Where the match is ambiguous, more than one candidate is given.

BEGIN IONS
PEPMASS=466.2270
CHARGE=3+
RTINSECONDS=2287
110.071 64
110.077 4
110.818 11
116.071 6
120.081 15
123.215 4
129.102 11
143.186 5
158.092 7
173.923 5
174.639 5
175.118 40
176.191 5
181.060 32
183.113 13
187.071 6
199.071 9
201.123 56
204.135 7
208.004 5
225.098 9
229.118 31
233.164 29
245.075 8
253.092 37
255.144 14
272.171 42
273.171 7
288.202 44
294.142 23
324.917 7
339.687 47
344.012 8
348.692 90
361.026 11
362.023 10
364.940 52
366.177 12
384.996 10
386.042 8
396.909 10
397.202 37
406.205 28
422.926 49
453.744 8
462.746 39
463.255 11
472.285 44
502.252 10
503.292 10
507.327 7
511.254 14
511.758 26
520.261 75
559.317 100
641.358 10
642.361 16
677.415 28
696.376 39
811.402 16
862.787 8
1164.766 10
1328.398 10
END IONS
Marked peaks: y1 = 175.118 | y2 = 272.171 | y4 = 472.285 | y5 = 559.317 | y6 = 696.376 | y6 2+ = 348.692 | y7 = 811.402 | y7 2+ = 406.205 | y8 2+ = 462.746 | y9 2+ = 520.261 | b2 = 245.075 | y1-NH3 = 158.092 | y2-NH3 = 255.144 | y6-H2O 2+ = 339.687 | y7-H2O 2+ = 397.202 | y8-H2O 2+ = 453.744 | y9-H2O 2+ = 511.254 | int. SL-H2O = 183.113 | int. SL = 201.123 | int. HS = 225.098 | int. DL = 229.118 | int. DH = 253.092 | int. LDH = 366.177 | imm. H = 110.071
What it could be: {"EDLDLDHSSLPR": "99%"}
PTMs: none; Chemical formula: C58H93N17O23; Calculated mass: 1395.6630 Da; Precursor mass error: -2.8 ppm; Share of listed intensity explained: 61%; Bonds covered: 9 of 11; Protein match: Polycystin-2 (PKD2, Q13563); Precursor neutral mass: 1395.659 Da; Stretches of unproven order: E1-D2, S9-L10

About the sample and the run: Material from Homo sapiens was analysed. The protein sample was treated with trypsin for digestion. Ion dissociation was performed by HCD.